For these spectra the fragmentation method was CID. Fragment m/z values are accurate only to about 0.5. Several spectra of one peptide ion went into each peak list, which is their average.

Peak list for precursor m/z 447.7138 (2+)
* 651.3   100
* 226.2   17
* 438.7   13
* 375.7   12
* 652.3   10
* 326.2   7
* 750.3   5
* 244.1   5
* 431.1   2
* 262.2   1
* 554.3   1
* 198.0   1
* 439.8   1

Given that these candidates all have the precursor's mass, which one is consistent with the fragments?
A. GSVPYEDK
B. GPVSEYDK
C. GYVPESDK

(A)
Matched fragment ions of the b and y series: 7 for A, 2 for B and 1 for C.

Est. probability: 99%
Annotated peaks:
m/z 226.2: b3-H2O
m/z 262.2: y2
m/z 326.2: y5++
m/z 375.7: y6++
m/z 438.7: prec-H2O++
m/z 651.3: y5
m/z 652.3: y5 iso1
m/z 750.3: y6